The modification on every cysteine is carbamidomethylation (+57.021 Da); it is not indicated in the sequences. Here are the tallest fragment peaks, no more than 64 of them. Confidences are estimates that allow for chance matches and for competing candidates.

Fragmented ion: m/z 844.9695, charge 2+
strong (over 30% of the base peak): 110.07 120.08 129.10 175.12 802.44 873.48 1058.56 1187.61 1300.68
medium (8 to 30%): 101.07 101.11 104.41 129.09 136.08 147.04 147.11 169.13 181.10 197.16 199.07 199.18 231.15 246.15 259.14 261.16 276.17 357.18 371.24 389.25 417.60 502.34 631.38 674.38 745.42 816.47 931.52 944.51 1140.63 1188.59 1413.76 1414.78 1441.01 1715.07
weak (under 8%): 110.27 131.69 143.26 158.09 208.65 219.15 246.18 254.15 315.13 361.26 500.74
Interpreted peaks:
ion	m/z
y9	873.48
y11	1058.56
y8	802.44
y13	1300.68
y12	1187.61
y1	175.12
immonium F	120.08
y6	674.38
b9	944.51
b3-H2O	371.24
b3	389.25
b4	502.34
a1	101.11
b2	276.17
y14	1413.76
b6	745.42
int FI	261.16
b5	631.38
int LEN	357.18
b2-NH3	259.14
int ENA	315.13
a3	361.26
y1-NH3	158.09
Match: KFILENAAGAPTLTSR
Match probability: 0.99
Calculated monoisotopic mass: 1687.9257 Da
Intensity explained: 54%
Cleavages seen: 10 of 15
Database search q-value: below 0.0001
Protein: Ketol-acid reductoisomerase (NADP(+)) (ilvC, Q7WCP6)
Species: Bordetella bronchiseptica
Neutral mass: 1687.924 Da
Residues whose order the peaks leave open: K1-F2, P11-S15

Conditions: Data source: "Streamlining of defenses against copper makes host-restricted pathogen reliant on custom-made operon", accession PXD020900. Sample origin: Bordetella bronchiseptica. Experimental condition: material: cells; medium: Stainer-Scholte medium. Peptides were generated by digestion with trypsin. Spectrometer: Q Exactive.